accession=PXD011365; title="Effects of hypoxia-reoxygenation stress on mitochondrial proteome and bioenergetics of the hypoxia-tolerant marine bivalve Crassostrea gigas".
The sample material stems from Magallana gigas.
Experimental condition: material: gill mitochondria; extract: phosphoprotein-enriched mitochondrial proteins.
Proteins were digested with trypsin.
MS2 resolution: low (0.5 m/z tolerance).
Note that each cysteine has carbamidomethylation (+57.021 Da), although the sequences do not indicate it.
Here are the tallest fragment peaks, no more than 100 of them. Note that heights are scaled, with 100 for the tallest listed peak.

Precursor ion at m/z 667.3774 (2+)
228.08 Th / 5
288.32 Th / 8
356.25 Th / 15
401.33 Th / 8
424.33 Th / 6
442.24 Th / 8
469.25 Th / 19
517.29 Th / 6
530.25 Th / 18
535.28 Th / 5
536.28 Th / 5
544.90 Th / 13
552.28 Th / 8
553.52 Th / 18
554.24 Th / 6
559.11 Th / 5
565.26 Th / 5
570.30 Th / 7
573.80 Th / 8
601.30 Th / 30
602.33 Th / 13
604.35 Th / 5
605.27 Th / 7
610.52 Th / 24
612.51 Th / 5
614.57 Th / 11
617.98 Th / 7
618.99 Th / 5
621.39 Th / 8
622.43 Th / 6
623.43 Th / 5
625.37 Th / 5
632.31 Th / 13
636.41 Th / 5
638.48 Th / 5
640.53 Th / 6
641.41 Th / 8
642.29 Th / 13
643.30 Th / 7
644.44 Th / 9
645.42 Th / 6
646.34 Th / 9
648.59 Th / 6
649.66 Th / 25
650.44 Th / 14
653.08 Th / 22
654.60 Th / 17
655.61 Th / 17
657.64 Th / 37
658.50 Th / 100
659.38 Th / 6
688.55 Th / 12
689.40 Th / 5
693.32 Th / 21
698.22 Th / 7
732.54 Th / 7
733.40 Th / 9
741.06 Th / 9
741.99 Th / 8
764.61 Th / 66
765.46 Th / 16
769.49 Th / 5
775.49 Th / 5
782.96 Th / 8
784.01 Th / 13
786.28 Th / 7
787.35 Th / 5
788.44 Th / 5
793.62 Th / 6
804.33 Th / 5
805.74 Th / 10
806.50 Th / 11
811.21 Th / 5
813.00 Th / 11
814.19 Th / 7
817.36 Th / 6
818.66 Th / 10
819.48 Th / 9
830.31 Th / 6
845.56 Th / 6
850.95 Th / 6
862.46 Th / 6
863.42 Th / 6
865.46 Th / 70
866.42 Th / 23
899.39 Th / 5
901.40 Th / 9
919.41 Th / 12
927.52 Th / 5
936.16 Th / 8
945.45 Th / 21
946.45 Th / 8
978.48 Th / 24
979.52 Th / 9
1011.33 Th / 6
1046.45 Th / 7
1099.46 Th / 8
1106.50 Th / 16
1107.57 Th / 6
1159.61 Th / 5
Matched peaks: [(401.33, "y3"), (530.25, "y4"), (601.30, "y5"), (764.61, "y6"), (865.46, "y7"), (978.48, "y8"), (1106.50, "y9"), (228.08, "b2"), (356.25, "b3"), (469.25, "b4"), (570.30, "b5"), (733.40, "b6"), (804.33, "b7"), (1046.45, "b9"), (1159.61, "b10"), (552.28, "b5-18"), (786.28, "b7-18"), (658.50, "p-18^2"), (602.33, "y5+i"), (765.46, "y6+i"), (866.42, "y7+i"), (979.52, "y8+i"), (1107.57, "y9+i")]
Call: LNQLTYAEIIR
Conf.: firm
Modified residues: none
Calculated monoisotopic mass: 1332.7402 Da
Precursor mass error: +0.1 ppm
Bonds covered: 9 of 10
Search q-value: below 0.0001
Order not shown by the fragments: L1-N2